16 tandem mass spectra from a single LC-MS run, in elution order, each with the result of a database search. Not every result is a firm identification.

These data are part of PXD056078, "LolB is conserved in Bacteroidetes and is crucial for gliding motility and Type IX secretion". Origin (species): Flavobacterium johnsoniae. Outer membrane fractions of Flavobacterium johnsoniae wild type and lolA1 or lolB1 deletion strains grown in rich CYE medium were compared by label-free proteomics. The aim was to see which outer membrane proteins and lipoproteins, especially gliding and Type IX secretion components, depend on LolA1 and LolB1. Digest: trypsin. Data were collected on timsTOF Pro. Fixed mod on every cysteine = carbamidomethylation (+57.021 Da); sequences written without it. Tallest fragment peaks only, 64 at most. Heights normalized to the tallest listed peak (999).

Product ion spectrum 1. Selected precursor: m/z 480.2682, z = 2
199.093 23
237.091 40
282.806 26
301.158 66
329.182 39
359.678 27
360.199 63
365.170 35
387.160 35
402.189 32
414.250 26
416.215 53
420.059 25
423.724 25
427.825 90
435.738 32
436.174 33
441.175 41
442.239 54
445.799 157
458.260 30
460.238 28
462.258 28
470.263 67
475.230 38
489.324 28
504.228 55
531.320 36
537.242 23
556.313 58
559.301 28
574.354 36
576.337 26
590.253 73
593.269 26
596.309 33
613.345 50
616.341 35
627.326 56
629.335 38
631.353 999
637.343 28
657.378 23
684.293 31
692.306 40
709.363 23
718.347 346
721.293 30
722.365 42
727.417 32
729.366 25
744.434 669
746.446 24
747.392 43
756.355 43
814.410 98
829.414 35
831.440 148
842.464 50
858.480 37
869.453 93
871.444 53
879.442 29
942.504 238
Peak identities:
m/z 631.35: y6
m/z 744.43: y7
m/z 613.35: y6-H2O
m/z 329.18: b3
m/z 629.34: b6
m/z 858.48: y8
m/z 727.42: y7-NH3
m/z 709.36: b7-NH3
Best match: TNIGSRPSK (99%)
Precursor error: +2.3 ppm
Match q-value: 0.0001
Precursor neutral mass: 958.522 Da
Order not fixed by the main ion series: G4-R6, P7-K9

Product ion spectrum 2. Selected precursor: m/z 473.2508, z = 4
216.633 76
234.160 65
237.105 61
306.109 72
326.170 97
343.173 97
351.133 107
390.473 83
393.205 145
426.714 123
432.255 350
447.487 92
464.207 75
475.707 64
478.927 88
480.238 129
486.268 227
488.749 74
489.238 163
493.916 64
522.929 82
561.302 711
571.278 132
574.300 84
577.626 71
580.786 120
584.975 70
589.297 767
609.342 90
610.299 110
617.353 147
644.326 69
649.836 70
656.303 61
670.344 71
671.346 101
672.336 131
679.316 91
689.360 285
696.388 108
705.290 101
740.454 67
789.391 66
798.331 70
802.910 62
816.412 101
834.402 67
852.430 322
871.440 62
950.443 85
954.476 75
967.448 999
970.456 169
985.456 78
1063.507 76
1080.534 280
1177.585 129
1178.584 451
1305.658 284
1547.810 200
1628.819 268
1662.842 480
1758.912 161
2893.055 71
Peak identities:
m/z 967.45: y7
m/z 589.30: y9^2
m/z 561.30: y4
m/z 1662.84: y13
m/z 432.26: y3
m/z 852.43: y6
m/z 689.36: y5
m/z 1305.66: y10
m/z 1080.53: y8
m/z 486.27: internal DNKK
m/z 1547.81: y12
m/z 489.24: internal PIDY
m/z 1758.91: y14-NH3
m/z 393.21: y9^3
m/z 672.34: y5-NH3
m/z 1177.59: y9
m/z 426.71: y6^2
m/z 580.79: y9-NH3^2
m/z 671.35: y5-H2O
m/z 326.17: internal PID
m/z 1063.51: y8-NH3
m/z 216.63: y3^2
m/z 644.33: y10-H2O^2
m/z 834.40: y6-H2O
m/z 475.71: y7-NH3^2
Best match: NIDNKKPIDYQEKER (99%)
Precursor error: +5.2 ppm
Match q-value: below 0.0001
Species: Flavobacterium johnsoniae
Precursor neutral mass: 1888.974 Da
Order not fixed by the main ion series: N1-I2, N4-K5, K13-R15

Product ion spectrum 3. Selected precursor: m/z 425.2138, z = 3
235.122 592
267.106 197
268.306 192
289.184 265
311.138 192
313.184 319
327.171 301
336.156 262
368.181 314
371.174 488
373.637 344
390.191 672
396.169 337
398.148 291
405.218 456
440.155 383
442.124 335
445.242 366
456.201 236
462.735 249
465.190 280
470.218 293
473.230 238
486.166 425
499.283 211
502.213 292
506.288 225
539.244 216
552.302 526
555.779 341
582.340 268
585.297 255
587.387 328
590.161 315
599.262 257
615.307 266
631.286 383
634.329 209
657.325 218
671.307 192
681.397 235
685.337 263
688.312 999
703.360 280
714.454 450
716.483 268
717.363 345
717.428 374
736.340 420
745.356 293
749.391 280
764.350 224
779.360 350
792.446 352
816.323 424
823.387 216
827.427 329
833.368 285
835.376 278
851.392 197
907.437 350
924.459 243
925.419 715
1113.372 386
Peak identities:
m/z 552.30: y4
m/z 405.22: y6^2
m/z 907.44: y7-NH3
m/z 555.78: y9^2
m/z 833.37: b7-H2O
m/z 465.19: b4
m/z 462.74: y7^2
m/z 924.46: y7
m/z 851.39: b7
Best match: YSVDEKEYIK (90%)
Precursor error: -3.3 ppm
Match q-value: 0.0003
Precursor neutral mass: 1272.620 Da
Order not fixed by the main ion series: S2-V3, E5-K6, Y8-K10

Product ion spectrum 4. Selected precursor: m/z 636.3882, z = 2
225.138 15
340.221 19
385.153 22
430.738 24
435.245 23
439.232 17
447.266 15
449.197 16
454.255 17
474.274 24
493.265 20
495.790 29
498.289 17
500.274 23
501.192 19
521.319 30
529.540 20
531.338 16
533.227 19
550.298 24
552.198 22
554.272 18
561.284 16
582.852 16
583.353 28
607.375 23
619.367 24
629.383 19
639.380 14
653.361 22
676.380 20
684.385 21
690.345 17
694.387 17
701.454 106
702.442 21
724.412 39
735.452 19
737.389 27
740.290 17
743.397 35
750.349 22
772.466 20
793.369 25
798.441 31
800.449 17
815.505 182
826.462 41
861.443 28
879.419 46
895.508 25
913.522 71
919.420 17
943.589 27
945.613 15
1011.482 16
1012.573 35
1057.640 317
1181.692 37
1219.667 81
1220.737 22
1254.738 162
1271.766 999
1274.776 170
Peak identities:
m/z 1271.77: precursor
m/z 1057.64: y10
m/z 815.51: y8
m/z 701.45: y7
m/z 913.52: b9
m/z 724.41: b7-NH3
m/z 1012.57: b10
m/z 943.59: y9
m/z 895.51: b9-H2O
m/z 498.29: b10-NH3^2
Best match: TINKNGITAVLK (99%)
Precursor error: +0.8 ppm
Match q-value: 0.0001
Species: Flavobacterium johnsoniae
Precursor neutral mass: 1270.762 Da
Order not fixed by the main ion series: T1-I2, G6-A9, L11-K12

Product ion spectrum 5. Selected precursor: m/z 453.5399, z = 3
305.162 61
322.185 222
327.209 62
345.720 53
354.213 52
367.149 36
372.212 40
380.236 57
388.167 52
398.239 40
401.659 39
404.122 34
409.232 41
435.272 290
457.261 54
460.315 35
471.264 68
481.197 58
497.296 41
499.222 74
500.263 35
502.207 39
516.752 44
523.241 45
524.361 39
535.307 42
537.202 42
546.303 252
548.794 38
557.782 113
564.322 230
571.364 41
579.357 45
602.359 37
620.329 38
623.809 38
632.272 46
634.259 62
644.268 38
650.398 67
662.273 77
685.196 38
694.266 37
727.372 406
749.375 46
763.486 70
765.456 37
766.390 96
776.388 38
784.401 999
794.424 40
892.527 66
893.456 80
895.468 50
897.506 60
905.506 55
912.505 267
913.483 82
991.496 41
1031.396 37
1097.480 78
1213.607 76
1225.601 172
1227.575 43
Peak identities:
m/z 784.40: y6
m/z 727.37: y5
m/z 435.27: y3
m/z 912.51: y7
m/z 546.30: y4-H2O
m/z 564.32: y4
m/z 322.19: y2
m/z 1225.60: y10-H2O
m/z 557.78: y9^2
m/z 766.39: y6-H2O
m/z 305.16: y2-NH3
m/z 895.47: y7-NH3
m/z 500.26: y8^2
Best match: DEDSKGYEIFR (90%)
Precursor error: -12.6 ppm
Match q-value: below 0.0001
Precursor neutral mass: 1357.598 Da
Order not fixed by the main ion series: D1-E2, F10-R11

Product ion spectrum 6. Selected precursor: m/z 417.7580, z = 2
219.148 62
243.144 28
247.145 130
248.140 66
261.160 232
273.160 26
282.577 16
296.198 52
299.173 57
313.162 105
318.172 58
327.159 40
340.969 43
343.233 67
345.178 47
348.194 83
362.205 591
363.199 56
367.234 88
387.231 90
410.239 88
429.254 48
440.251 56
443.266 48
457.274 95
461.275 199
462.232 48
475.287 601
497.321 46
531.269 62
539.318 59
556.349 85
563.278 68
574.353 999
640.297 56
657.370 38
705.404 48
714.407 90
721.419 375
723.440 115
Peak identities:
m/z 574.35: b5
m/z 475.29: y4
m/z 362.21: y3
m/z 721.42: y6
m/z 261.16: b2
m/z 461.28: internal FVIT
m/z 247.15: internal FV
m/z 457.27: y4-H2O
m/z 556.35: b5-H2O
m/z 219.15: internal FV-CO
m/z 345.18: y3-NH3
m/z 243.14: y2-H2O
Best match: IFVITNK (99%)
Precursor error: +0.4 ppm
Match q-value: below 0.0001
Species: Flavobacterium johnsoniae
Precursor neutral mass: 833.501 Da
Order not fixed by the main ion series: N6-K7

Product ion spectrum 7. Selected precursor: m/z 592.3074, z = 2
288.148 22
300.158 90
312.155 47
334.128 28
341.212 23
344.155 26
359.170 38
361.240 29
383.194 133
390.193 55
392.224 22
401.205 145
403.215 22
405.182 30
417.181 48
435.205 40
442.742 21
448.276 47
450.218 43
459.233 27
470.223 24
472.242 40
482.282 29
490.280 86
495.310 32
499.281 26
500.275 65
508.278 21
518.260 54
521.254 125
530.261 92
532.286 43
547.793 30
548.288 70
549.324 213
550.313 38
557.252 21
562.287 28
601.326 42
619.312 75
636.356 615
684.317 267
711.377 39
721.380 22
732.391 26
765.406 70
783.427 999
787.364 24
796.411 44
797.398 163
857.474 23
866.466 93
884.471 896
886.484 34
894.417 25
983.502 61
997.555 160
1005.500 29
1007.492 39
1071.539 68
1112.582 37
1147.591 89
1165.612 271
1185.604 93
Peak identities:
m/z 783.43: y7
m/z 884.47: y8
m/z 636.36: y6
m/z 549.32: y5
m/z 997.56: y9
m/z 401.21: b4
m/z 383.19: b4-H2O
m/z 866.47: y8-H2O
m/z 530.26: b5-H2O
m/z 300.16: b3
m/z 490.28: y9-H2O^2
m/z 765.41: y7-H2O
m/z 448.28: y4
m/z 1112.58: y10
m/z 547.79: y10-H2O^2
m/z 361.24: y3
m/z 499.28: y9^2
m/z 403.22: internal TSIT
m/z 442.74: y8^2
Best match: ADLTFSTSITK (90%)
Precursor error: -10.9 ppm
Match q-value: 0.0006
Species: Flavobacterium johnsoniae
Precursor neutral mass: 1182.600 Da
Order not fixed by the main ion series: I9-K11

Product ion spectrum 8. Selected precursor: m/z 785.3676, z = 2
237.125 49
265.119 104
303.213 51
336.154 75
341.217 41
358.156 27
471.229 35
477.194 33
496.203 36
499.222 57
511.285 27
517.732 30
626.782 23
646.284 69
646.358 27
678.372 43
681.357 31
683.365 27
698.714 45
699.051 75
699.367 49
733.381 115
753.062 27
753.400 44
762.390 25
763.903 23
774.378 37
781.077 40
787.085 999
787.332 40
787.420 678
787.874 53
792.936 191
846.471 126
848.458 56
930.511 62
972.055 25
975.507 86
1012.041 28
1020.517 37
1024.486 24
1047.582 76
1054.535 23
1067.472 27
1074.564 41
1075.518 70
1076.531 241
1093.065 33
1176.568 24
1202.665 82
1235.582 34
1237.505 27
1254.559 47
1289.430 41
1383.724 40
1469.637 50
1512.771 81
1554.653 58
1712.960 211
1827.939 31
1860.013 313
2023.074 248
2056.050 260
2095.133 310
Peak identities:
m/z 265.12: b2
m/z 1075.52: y10
m/z 237.13: a2
m/z 341.22: y3
m/z 774.38: y7
m/z 477.19: b4-H2O
m/z 1176.57: y11
Best match: TYETPGFDNGFPPK (90%)
Precursor error: +3.8 ppm
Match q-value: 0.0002
Species: Flavobacterium johnsoniae
Precursor neutral mass: 1568.721 Da
Order not fixed by the main ion series: T1-Y2, P5-F7, D8-F11, P12-K14

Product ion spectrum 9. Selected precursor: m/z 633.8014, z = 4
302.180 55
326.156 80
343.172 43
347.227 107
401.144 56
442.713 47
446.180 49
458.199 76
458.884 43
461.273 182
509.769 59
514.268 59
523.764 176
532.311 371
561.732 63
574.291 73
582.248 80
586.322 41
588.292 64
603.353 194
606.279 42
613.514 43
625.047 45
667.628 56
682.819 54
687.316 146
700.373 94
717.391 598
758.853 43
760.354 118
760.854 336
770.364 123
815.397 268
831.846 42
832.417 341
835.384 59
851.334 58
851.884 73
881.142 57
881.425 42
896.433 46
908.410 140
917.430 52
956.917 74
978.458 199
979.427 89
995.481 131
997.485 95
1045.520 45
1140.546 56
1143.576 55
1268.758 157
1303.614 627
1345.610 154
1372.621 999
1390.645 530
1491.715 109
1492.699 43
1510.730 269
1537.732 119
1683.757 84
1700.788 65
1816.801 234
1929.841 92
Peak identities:
m/z 1372.62: b12-H2O
m/z 1303.61: b11
m/z 717.39: y7
m/z 1390.65: b12
m/z 532.31: y5
m/z 832.42: y8
m/z 760.85: b13-NH3^2
m/z 815.40: y8-NH3
m/z 978.46: y9-NH3
m/z 603.35: y6
m/z 461.27: y4
m/z 687.32: b12-NH3^2
m/z 908.41: b15^2
m/z 995.48: y9
m/z 1537.73: b13
m/z 760.35: b13-H2O^2
m/z 347.23: y3
m/z 700.37: y7-NH3
m/z 1929.84: b16
m/z 1683.76: b14-NH3
m/z 956.92: b16-NH3^2
m/z 1700.79: b14
m/z 514.27: b9-H2O^2
m/z 835.38: b7
m/z 667.63: b17^3
m/z 302.18: y6^2
m/z 1045.52: b9
m/z 606.28: y11-H2O^2
m/z 586.32: y6-NH3
Best match: YSHGFRSPIEESFYDNAANLSK (99%)
Precursor error: +1.9 ppm
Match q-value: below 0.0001
Species: Flavobacterium johnsoniae
Precursor neutral mass: 2531.176 Da
Order not fixed by the main ion series: Y1-S7, P8-I9, L20-K22

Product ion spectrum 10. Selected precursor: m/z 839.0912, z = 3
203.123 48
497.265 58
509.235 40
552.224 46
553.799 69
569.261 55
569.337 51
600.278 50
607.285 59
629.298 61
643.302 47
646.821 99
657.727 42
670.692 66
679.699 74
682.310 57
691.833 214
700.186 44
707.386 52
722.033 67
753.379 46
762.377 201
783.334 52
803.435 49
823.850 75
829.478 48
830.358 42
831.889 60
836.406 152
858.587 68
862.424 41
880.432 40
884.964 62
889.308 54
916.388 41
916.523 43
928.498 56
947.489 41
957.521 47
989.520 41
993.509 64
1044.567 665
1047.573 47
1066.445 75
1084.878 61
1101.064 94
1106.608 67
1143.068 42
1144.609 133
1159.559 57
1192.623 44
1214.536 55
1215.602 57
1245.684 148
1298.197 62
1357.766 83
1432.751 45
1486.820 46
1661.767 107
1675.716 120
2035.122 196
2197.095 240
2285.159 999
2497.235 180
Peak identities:
m/z 2285.16: y19
m/z 553.80: y9^2
m/z 1106.61: y9
m/z 993.51: y8
m/z 497.27: y8^2
m/z 203.12: a2
m/z 753.38: b13-NH3^2
m/z 1192.62: y20^2
m/z 1143.07: y19^2
m/z 862.42: y7-H2O
m/z 880.43: y7
Best match: MVSYSDEQIKDLIIQDYNGKR (90%)
Precursor error: +3.7 ppm
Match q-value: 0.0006
Species: Flavobacterium johnsoniae
Precursor neutral mass: 2514.252 Da
Order not fixed by the main ion series: S3-L12, Q15-R21

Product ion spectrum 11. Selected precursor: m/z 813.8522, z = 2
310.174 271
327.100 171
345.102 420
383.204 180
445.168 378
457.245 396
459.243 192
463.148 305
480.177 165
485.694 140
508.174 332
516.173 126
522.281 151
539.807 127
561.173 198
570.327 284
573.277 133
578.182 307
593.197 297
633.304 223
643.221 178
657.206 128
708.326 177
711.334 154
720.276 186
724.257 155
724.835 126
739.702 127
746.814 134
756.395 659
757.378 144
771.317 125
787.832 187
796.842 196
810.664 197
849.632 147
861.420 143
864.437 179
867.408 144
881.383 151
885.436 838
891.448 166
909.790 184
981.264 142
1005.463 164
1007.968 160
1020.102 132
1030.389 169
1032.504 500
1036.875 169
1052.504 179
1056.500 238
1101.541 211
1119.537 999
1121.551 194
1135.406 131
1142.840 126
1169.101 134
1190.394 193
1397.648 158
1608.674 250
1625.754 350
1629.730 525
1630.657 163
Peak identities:
m/z 1119.54: y9
m/z 885.44: y7
m/z 756.40: y6
m/z 1032.50: y8
m/z 345.10: b3
m/z 457.25: y3
m/z 508.17: b4
m/z 578.18: b5-NH3
m/z 570.33: y4
m/z 310.17: y2
m/z 1101.54: y9-H2O
m/z 327.10: b3-H2O
m/z 1397.65: y11
m/z 724.26: b6-H2O
Best match: DNDYSFEGELFYK (99%)
Precursor error: +0.8 ppm
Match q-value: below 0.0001
Species: Flavobacterium johnsoniae
Precursor neutral mass: 1625.690 Da
Order not fixed by the main ion series: D1-N2, G8-E9, Y12-K13

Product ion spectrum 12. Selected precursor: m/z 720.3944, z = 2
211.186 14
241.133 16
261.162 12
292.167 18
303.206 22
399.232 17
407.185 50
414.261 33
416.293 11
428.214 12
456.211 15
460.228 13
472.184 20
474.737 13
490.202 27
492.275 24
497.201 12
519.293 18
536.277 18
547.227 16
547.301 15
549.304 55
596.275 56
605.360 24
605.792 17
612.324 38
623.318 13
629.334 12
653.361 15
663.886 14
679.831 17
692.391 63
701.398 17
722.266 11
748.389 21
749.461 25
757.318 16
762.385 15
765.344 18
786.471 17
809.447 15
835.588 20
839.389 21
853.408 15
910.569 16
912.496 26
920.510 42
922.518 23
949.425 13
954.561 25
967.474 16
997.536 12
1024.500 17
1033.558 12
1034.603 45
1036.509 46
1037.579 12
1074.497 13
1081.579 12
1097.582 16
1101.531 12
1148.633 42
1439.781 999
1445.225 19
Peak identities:
m/z 1439.78: precursor
m/z 692.39: y6
m/z 407.19: b3
m/z 1148.63: y10
m/z 920.51: y8
m/z 303.21: y3
m/z 748.39: b6
m/z 292.17: b2
m/z 1024.50: b8
m/z 416.29: y4
Best match: KYDIIDFELGVK (90%)
Precursor error: +2.4 ppm
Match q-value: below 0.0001
Precursor neutral mass: 1438.774 Da
Order not fixed by the main ion series: K1-Y2, I5-D6, F7-E8, G10-K12

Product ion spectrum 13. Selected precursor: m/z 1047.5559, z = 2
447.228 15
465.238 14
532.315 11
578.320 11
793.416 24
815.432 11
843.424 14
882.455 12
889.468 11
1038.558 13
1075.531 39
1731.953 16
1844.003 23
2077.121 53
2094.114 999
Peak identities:
m/z 2094.11: precursor
m/z 1075.53: y9
m/z 793.42: b7
m/z 1844.00: y16
m/z 447.23: b4-H2O
m/z 465.24: b4
m/z 1038.56: precursor-H2O^2
m/z 815.43: y14^2
m/z 578.32: b5
m/z 889.47: b8-NH3
Best match: SYLTLNTIIYDHDLSVVK (90%)
Precursor error: -3.4 ppm
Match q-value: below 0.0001
Precursor neutral mass: 2093.097 Da
Order not fixed by the main ion series: S1-Y2, L3-T4, N6-T7, Y10-K18

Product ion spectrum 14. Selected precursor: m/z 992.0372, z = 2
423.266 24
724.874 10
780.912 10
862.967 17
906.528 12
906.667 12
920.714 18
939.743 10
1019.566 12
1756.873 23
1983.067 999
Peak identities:
m/z 1983.07: precursor
m/z 423.27: y3
m/z 1756.87: y14
m/z 906.53: y7
m/z 780.91: b13^2
Best match: LLTAEEYEKEIQLYLK (60%)
Precursor neutral mass: 1982.060 Da

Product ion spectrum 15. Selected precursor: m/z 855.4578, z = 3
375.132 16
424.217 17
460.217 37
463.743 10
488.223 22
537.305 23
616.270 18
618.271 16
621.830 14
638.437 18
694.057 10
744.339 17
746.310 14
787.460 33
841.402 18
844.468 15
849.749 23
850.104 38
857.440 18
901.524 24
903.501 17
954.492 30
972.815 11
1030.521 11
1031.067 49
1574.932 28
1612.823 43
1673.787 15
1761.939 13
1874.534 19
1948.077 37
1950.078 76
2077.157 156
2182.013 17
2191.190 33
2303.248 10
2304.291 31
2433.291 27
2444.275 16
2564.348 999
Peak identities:
m/z 2077.16: y18
m/z 787.46: y14^2
m/z 2304.29: y20
m/z 2433.29: y21
m/z 901.52: y16^2
m/z 488.22: b4
m/z 616.27: b5
m/z 375.13: b3
m/z 746.31: b6-NH3
m/z 463.74: y8-NH3^2
Best match: MENLQFIDPLLHGIKPIENNTK (90%)
Precursor error: +1.8 ppm
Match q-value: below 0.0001
Species: Flavobacterium johnsoniae
Precursor neutral mass: 2563.352 Da
Order not fixed by the main ion series: I7-D8, P9-K22

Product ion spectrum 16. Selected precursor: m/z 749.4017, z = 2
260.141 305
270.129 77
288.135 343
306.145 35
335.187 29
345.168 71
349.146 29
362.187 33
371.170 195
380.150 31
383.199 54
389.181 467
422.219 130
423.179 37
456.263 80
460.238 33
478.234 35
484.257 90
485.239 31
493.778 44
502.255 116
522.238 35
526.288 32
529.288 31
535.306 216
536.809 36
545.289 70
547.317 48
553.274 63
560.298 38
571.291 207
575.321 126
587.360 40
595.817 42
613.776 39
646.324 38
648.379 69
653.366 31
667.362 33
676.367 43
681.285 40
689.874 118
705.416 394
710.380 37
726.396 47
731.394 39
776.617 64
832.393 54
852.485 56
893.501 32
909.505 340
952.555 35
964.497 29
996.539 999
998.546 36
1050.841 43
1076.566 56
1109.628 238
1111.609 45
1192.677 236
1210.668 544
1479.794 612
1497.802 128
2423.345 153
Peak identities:
m/z 996.54: y10
m/z 1210.67: y12
m/z 389.18: b3
m/z 705.42: y7
m/z 288.14: b2
m/z 909.51: y9
m/z 260.14: a2
m/z 1109.63: y11
m/z 1192.68: y12-H2O
m/z 535.31: y5
m/z 571.29: b5-H2O
m/z 371.17: b3-H2O
m/z 422.22: y4
m/z 1497.80: precursor
m/z 689.87: y13-H2O^2
m/z 484.26: b4-H2O
m/z 270.13: b2-H2O
m/z 852.49: y8
m/z 1076.57: b10
m/z 832.39: b8-H2O
m/z 646.32: b6
m/z 335.19: y3
Best match: TWTISGFGILSTSK (99%)
Precursor error: +0.9 ppm
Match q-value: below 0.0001
Species: Flavobacterium johnsoniae
Precursor neutral mass: 1496.789 Da
Order not fixed by the main ion series: T1-W2, G8-I9, T12-K14